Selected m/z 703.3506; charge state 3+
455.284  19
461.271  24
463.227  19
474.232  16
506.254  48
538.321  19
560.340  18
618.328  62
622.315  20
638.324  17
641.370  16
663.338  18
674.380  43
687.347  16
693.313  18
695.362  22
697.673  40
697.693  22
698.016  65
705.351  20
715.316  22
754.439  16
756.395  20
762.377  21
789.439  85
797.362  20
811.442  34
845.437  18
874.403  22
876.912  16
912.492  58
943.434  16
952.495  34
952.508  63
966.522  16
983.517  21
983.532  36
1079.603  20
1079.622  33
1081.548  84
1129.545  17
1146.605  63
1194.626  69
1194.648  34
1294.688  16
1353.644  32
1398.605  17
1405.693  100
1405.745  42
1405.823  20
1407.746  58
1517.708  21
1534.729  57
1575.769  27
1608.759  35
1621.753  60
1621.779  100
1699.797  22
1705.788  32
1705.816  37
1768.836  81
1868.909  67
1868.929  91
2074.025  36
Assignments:
461.271 → y_4
560.340 → y_5
674.380 → y_6
811.442 → y_7
912.492 → y_8
983.532 → y_9
1146.605 → y_10
687.347 → b_6
1129.545 → y_10-NH3
697.673 → precursor-NH3³⁺
Matches:
* [-17.0265]-QLVFSEM[+15.9949]GAYATHNVSNIK (highly likely, 90%)
Elemental formula: C93H142N24O30S
Precursor mass error: +12.1 ppm
Explained intensity: 15%
Backbone bonds with an ion: 8 of 18
Protein's organism: Chryseobacterium nematophagum
Measured neutral mass: 2107.030 Da
Order taken from the database: Q1-E6, M7-A9, S16-K19
Likely also present: SHC[+57.0215]IAEVEKDAIPENLPPLTADFAEDKDVC[+57.0215]K/5 at m/z 703.14, with b_7 797.362, b_12 1353.644, y_14 1608.759, y_15 1705.816

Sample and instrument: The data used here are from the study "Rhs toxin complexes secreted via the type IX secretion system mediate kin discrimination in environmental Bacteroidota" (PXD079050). In terms of species, the sample is from Chryseobacterium nematophagum. Conditions of this sample: material: culture supernatant (secreted proteins); genotype: wild type; time: overnight culture; extract: TCA precipitation. Protease used: trypsin. MS/MS acquired on timsTOF HT.